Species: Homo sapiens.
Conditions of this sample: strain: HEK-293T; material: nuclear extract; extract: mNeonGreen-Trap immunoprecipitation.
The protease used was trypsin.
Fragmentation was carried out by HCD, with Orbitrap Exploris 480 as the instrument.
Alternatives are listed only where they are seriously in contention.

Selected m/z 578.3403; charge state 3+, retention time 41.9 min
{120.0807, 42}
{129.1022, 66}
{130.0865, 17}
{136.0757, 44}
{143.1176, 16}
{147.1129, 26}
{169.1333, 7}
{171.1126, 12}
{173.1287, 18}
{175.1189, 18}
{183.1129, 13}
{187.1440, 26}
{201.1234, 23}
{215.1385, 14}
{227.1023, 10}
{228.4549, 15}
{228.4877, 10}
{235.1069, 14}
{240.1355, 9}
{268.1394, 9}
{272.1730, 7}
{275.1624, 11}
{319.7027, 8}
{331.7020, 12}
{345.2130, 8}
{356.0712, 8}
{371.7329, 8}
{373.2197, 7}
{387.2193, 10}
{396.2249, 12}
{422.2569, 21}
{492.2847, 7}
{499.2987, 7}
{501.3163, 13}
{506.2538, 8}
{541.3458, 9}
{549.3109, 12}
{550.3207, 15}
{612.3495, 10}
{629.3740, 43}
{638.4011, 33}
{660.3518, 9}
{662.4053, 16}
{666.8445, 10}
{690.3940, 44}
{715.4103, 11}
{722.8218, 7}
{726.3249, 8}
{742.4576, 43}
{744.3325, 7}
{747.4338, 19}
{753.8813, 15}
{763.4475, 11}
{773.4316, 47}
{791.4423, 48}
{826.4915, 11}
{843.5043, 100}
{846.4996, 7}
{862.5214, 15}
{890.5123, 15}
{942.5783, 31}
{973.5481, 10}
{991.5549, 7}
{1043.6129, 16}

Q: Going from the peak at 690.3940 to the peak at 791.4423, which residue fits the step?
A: Delta = 101.0483; match: threonine (T) (residue mass 101.0477).

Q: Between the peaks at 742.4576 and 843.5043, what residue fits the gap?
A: The gap is 101.0467, which matches threonine (T), residue mass 101.0477.

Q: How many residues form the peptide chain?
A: Number of residues: 15.

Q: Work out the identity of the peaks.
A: 129.1022 y1-H2O, 130.0865 y1-NH3, 136.0757 Y immonium, 147.1129 y1, 173.1287 int TV-CO, 183.1129 int TV-H2O, 187.1440 int LT-CO, 201.1234 int TV, 215.1385 int LT, 345.2130 y3, 371.7329 y6++, 387.2193 b7-H2O++, 396.2249 b7++, 422.2569 y7++, 499.2987 int TLQR, 501.3163 y4, 612.3495 y5-NH3, 629.3740 y5, 690.3940 b6, 742.4576 y6, 763.4475 a7, 773.4316 b7-H2O, 791.4423 b7, 843.5043 y7, 862.5214 a8, 890.5123 b8, 942.5783 y8, 973.5481 b9-H2O, 991.5549 b9, 1043.6129 y9

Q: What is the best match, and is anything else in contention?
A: IRGSYLTVTLQRPTK
Estimated confidence: 0.99

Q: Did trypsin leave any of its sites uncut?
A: 1: after R2.

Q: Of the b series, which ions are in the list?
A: b6, b7, b8 and b9.

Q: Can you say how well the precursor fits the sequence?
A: With a calculated m/z of 578.3405, the error comes to -0.3 ppm.